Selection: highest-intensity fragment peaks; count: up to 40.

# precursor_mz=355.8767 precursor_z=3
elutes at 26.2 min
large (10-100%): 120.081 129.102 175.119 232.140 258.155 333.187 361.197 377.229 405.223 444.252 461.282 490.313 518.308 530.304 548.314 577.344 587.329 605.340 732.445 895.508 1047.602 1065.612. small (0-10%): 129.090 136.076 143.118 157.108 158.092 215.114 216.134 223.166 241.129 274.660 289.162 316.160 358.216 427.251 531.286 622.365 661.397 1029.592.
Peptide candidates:
#1 RTFLSKTGR [firm, 99%]
Formula: C46H80N16O13; Monoisotopic mass: 1064.6091 Da; Error: -0.8 ppm; Share of listed intensity explained: 80%; Cleavages seen: 7 of 8; Protein match: G patch domain-containing protein 2-like (GPATCH2L, Q9NWQ4); Taxon: Homo sapiens; Order taken from the database: R1-T2
Identified fragments: b3 = 405.223; y3 = 333.187; y5 = 548.314; a4 = 490.313; a3 = 377.229; y4 = 461.282; b4 = 518.308; precursor = 1065.612; a5 = 577.344; b2 = 258.155; y1 = 175.119; y2 = 232.140; b5 = 605.340; y5-18 = 530.304; immonium F = 120.081; y4-17 = 444.252; b5-18 = 587.329; int(SK) = 216.134; y1-17 = 158.092; y5-17 = 531.286; y3-17 = 316.160; y6 = 661.397; y2-17 = 215.114; b6-18^2 = 358.216; y1-18 = 157.108; b2-17 = 241.129; y5^2 = 274.660

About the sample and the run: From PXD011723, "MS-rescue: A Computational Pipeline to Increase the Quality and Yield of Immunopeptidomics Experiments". Source species: Homo sapiens. Immunopeptidomics of the Jurkat T-cell leukemia line, in which HLA class I peptides were isolated after cell lysis with different detergents at concentrations above or below their critical micelle concentration. The data serve to test a computational pipeline that refines peptide-spectrum assignment using the HLA allele binding specificities of the cell line. Sample details: strain: Jurkat; material: cells; health: T-cell acute lymphoblastic leukemia; treatment: lysis with sodium deoxycholate; dose: 0.25% (w/v); extract: HLA class I immunoprecipitation (W6/32); fraction: pooled odd fractions. The analysis was done without digesting the sample with a protease. Tandem mass spectra were obtained on Orbitrap Fusion Lumos.